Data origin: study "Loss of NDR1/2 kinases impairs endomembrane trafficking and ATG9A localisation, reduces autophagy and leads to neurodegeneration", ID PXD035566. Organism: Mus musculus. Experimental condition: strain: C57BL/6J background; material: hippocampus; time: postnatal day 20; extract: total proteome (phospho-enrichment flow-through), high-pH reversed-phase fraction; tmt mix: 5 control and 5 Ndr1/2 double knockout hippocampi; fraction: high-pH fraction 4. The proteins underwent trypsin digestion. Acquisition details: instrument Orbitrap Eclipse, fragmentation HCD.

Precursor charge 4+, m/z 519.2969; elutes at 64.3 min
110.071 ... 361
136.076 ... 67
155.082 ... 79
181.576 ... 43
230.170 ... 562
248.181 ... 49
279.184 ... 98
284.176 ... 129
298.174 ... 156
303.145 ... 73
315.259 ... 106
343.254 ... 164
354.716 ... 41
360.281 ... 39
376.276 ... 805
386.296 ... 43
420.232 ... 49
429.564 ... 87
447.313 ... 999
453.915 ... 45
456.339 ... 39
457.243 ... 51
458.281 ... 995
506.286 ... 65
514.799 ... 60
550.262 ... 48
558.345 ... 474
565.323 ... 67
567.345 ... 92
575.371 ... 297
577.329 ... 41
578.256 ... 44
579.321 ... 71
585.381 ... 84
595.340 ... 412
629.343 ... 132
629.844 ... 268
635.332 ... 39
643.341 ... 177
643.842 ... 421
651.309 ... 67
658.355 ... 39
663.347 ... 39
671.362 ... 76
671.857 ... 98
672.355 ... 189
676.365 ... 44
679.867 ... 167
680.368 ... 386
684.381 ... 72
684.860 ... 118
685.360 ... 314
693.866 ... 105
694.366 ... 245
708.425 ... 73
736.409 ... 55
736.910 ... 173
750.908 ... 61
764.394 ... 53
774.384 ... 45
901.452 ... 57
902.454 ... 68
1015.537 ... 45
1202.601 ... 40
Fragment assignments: 376.276 [y1 +K(+229.16)]; 447.313 [y2 +A]; 575.371 [y3 +Q]; 343.254 [b1 +(+229.16)-I]; 458.281 [b2 +D]; 595.340 [b3 +H]; 298.174 [b3 2+]; 708.425 [b4 +I]; 354.716 [b4 2+]; 643.341 [b8 2+]; 693.866 [b9 2+ +T]; 558.345 [y3-NH3]; 577.329 [b3-H2O]; 684.860 [b9-H2O 2+]; 315.259 [a1]; 567.345 [a3]; 514.799 [p-H2O 4+]; 578.256 [int(YREE)]; 110.071 [imm. H]; 136.076 [imm. Y]; 230.170 [whole tag]
Rank 1: (+229.16)-IDHIYREETLQAK(+229.16)
Chance of being right: 99%
Modifications: a TMT 6/10/11-plex tag on the N-terminus and a TMT 6/10/11-plex tag on K13
Elemental formula: C87[13C]8H154N22[15N]2O27
Precursor mass error: -1.9 ppm
Share of listed intensity explained: 59%
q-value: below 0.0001
Protein match: Nitric oxide synthase 1 (Nos1, Q9Z0J4)
Position in protein: 1288-1300
Organism: Mus musculus
Stretches of unproven order: Y5-E8